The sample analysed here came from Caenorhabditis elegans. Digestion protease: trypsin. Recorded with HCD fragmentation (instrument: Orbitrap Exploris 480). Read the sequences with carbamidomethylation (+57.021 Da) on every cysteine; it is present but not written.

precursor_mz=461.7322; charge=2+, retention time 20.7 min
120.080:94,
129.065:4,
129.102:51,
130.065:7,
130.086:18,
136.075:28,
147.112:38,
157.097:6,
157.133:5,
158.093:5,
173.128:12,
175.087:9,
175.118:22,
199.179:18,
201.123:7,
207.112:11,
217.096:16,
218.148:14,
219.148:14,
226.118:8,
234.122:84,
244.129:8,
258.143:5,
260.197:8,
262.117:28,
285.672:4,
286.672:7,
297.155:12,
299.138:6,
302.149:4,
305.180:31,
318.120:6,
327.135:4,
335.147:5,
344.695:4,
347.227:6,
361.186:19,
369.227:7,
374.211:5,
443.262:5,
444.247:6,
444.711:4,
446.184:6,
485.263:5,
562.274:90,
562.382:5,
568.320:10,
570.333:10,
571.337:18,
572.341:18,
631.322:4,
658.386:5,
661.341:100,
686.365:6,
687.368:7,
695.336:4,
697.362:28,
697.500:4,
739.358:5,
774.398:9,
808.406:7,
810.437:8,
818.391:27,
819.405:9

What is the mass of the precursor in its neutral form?
The value is 921.450 Da, the product of (m/z − 1.00728) and 2.

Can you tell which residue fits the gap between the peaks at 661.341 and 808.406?
The interval measures 147.065 and matches phenylalanine (F), residue mass 147.068.

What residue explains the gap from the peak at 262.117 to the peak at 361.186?
A gap of 99.069 fits valine (V), residue mass 99.068.

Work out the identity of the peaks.
ion	m/z
y1	175.12
y2	335.15
y4	562.27
y5	661.34
y6	808.41
b2	262.12
b3	361.19
y1-NH3	158.09
y2-NH3	318.12
y3-NH3	446.18
a2	234.12
F immonium	120.08

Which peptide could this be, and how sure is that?
NFVVQCR 95%